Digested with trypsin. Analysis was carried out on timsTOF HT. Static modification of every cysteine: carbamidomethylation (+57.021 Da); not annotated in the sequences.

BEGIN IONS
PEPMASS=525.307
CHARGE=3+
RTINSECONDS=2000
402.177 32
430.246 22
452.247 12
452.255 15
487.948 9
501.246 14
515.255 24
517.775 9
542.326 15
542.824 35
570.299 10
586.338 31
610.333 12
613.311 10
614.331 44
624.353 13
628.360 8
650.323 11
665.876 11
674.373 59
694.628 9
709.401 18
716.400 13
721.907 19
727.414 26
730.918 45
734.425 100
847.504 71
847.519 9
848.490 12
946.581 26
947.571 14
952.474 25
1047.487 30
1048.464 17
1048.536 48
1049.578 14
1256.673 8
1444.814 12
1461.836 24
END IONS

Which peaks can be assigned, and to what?
452.247 -> y4, 734.425 -> y7, 847.504 -> y8, 946.581 -> y9, 542.326 -> y10^2, 674.373 -> y12^2, 730.918 -> y13^2, 727.414 -> b6, 716.400 -> y7-18, 721.907 -> y13-18^2, 610.333 -> b5-18, 709.401 -> b6-18, 402.177 -> int. TYH, 430.246 -> int. PGKF, 501.246 -> int. TYHV

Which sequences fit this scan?
ILTYHVLPGKFSAK
Confidence in the match: 99%

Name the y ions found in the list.
y4, y7, y8, y9, y10, y12 and y13.

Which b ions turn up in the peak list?
b6.

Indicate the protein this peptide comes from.
Fasciclin domain-containing protein (D1632_11320, A0A3M7LCB4), residues 111 to 124 (other genes whose proteins hold it: 1).

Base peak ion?
mz=734.425; ion=y7; description=the last 7 residues (PGKFSAK), charge 1+